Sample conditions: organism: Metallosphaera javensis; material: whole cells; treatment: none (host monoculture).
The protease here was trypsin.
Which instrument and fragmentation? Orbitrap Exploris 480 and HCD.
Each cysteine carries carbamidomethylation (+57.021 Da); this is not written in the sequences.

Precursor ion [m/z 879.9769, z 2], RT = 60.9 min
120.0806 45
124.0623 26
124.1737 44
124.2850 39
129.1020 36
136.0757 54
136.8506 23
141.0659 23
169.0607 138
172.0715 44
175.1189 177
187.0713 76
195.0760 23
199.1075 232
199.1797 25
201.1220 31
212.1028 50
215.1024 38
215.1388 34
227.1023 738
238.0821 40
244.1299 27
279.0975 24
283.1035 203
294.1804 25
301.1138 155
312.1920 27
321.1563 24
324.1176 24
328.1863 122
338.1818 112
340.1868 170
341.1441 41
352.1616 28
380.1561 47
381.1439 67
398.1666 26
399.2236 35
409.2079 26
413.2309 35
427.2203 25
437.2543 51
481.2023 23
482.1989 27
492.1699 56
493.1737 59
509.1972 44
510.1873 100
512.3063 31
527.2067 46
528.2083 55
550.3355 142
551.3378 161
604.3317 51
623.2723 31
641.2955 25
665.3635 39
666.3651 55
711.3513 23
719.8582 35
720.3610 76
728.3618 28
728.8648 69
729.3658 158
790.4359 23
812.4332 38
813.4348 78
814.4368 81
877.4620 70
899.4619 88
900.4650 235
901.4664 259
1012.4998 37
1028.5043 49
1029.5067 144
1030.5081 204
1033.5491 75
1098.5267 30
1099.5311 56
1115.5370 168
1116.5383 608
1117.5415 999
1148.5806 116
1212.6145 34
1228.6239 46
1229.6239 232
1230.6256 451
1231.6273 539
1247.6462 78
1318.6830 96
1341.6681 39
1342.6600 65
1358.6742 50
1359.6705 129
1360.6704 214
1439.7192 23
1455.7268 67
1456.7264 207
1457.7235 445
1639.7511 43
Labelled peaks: 604.3317: y6; 790.4359: y8; 877.4620: y9; 1033.5491: y11; 1148.5806: y12; 1247.6462: y13; 1318.6830: y14; 215.1024: b2; 328.1863: b3; 512.3063: b5; 129.1020: y1-H2O; 1230.6256: y13-NH3; 1231.6273: y13-NH3 isotope
Best hit: VDLIAVDGVSSVGAETVK [90%]
Molecular formula: C76H131N19O28 | Bonds covered: 9 of 17 | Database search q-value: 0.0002 | Precursor neutral mass: 1757.939 Da | Order taken from the database: V1-D2, G8-V9, S11-V12, G13-K18